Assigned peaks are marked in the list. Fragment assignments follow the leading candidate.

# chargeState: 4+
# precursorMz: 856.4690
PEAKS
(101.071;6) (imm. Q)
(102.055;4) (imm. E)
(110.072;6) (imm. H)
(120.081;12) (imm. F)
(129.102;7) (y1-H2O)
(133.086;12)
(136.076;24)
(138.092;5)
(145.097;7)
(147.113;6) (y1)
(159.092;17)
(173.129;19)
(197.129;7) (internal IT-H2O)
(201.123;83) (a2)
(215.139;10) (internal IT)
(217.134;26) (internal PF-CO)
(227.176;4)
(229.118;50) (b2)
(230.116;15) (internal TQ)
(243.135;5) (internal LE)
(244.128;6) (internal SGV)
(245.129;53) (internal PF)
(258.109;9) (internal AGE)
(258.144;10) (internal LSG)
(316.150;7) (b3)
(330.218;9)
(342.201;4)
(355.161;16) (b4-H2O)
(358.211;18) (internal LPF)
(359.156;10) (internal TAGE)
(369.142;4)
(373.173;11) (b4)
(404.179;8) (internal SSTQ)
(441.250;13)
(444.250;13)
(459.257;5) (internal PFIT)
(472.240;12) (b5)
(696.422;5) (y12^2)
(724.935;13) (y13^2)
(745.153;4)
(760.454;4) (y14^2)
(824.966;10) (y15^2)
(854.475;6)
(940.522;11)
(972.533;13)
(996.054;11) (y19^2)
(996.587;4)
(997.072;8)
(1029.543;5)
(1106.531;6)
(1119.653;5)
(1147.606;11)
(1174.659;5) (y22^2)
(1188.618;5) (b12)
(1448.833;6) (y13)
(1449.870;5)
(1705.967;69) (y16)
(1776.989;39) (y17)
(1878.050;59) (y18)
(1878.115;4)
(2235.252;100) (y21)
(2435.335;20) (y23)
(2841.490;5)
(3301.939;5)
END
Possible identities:
- DLSGVSSTQISLPFITAGEAGPLHLELTLTRAK (prob. 99%)
Molecular formula: C152H252N40O49 | Share of listed intensity explained: 77% | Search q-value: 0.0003 | Protein: Chaperone protein DnaK (dnaK, P17820) | Protein positions: 242-274 | Species: Bacillus subtilis | Order taken from the database: D1-L2, S6-I10, P13-F14, P22-A32

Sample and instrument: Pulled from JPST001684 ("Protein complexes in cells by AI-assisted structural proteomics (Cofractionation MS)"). organism=Bacillus subtilis subsp. subtilis str. 168. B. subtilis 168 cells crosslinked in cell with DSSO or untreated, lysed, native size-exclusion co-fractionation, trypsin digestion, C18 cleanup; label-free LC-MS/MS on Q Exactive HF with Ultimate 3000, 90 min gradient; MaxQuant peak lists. The sample: strain: 168. Cleavage enzyme: trypsin.